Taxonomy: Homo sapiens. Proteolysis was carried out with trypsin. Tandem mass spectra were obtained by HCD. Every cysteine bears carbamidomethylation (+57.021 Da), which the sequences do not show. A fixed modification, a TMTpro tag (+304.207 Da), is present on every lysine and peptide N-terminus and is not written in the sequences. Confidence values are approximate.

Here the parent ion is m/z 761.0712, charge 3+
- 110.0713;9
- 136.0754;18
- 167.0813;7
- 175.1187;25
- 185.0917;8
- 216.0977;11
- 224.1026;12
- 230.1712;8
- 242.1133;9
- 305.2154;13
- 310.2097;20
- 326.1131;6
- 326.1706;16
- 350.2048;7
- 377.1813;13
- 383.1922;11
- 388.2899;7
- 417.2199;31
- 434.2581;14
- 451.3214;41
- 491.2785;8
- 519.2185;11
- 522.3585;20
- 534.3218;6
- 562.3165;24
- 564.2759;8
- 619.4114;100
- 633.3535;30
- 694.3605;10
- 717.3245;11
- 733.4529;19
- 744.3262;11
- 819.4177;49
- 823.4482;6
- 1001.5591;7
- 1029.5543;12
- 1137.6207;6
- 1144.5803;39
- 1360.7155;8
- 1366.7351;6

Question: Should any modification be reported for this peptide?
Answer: No modifications to list.

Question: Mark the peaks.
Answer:
| m/z | ion |
|---|---|
| 451.3214 | y1 +K |
| 522.3585 | y2 +A |
| 619.4114 | y3 +P |
| 310.2097 | y3++ |
| 733.4529 | y4 +N |
| 1137.6207 | y8 |
| 434.2581 | b1 +E |
| 491.2785 | b2 +G |
| 562.3165 | b3 +A |
| 633.3535 | b4 +A |
| 819.4177 | b6 +EG |
| 1029.5543 | b8 +PL |
| 1144.5803 | b9 +D |
| 534.3218 | a3 |
| 1001.5591 | a8 |
| 167.0813 | internal PS-H2O |
| 185.0917 | internal PS |
| 224.1026 | internal PSG-H2O |
| 242.1133 | internal PSG |
| 326.1706 | internal PLD |
| 383.1922 | internal GPLD |
| 519.2185 | internal PSGYN |
| 136.0754 | immonium Y |
| 305.2154 | tag ion |

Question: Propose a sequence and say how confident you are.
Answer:
  EGAAEGPLDPSGYNPAK (99%)

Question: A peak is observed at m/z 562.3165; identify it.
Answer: m/z 562.3165 represents b3, namely the first 3 residues (EGA), charge 1+.

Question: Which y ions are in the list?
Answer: y1, y2, y3, y4 and y8.

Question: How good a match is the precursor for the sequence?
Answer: The calculated m/z equals 761.0701; accordingly, the error equals +1.5 ppm.